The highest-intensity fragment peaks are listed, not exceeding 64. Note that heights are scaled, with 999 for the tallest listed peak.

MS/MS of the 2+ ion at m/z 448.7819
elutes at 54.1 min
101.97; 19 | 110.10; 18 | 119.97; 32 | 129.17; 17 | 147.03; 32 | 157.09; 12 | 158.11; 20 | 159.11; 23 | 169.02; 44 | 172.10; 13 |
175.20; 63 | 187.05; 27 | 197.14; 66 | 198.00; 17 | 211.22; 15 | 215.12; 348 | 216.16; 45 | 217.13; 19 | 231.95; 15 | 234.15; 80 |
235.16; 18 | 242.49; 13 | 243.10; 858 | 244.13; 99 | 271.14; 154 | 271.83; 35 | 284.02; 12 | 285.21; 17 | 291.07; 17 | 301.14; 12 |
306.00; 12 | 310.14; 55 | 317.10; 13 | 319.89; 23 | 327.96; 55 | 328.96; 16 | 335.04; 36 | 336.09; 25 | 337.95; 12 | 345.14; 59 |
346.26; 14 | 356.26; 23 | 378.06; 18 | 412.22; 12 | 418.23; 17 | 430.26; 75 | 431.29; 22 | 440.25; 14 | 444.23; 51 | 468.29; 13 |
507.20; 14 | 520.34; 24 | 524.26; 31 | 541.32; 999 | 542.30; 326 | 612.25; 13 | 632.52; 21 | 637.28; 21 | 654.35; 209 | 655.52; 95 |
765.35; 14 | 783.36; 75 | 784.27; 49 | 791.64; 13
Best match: IEIPVIGR
Estimated confidence: good
Competing matches: none
Error: +0.2 ppm; Matched intensity: 72%; Observed mass: 895.549 Da
What each peak is: 175.20 -> y1 | 345.14 -> y3 | 444.23 -> y4 | 541.32 -> y5 | 271.14 -> y5(2+) | 654.35 -> y6 | 783.36 -> y7 | 243.10 -> b2 | 356.26 -> b3 | 158.11 -> y1-17 | 215.12 -> a2 | 542.30 -> y5 iso1 | 655.52 -> y6 iso1 | 784.27 -> y7 iso1

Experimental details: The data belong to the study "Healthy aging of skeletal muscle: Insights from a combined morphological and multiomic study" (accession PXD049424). The origin of the sample is Homo sapiens. The sample was digested using trypsin. For these measurements the instrument was Orbitrap Fusion Lumos and fragmentation was done by HCD. Fragments were measured at unit resolution, so match them within 0.5 m/z.